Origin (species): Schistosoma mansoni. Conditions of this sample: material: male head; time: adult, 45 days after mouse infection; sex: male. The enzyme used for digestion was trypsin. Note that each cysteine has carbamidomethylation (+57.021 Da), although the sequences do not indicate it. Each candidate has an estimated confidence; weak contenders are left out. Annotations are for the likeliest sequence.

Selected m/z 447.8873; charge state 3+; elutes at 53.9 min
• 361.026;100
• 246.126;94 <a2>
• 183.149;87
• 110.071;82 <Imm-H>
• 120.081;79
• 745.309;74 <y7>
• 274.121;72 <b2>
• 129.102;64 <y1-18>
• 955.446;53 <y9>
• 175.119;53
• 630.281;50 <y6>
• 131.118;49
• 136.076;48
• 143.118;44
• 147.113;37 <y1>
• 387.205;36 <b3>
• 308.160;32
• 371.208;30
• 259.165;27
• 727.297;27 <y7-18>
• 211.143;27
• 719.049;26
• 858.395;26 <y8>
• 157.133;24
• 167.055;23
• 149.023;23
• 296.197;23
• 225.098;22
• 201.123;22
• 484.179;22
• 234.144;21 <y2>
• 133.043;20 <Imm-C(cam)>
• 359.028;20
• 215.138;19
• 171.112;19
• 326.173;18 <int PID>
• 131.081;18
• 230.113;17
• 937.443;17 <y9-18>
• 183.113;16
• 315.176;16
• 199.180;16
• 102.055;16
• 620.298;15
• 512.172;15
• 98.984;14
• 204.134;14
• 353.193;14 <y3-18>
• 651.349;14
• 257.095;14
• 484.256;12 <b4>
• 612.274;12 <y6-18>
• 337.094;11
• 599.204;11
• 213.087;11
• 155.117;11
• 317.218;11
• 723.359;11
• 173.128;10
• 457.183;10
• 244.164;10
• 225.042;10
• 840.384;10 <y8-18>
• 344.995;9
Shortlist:
  ICLPIDGSDHSK, probability 99%
Modified residues: only the fixed ones
Bond coverage: 7 of 11
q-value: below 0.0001
Source protein: Usp domain-containing protein (A0A5K4FGW4)
Organism: Schistosoma mansoni
Observed mass: 1340.640 Da
Order taken from the database: I1-C2, G7-H10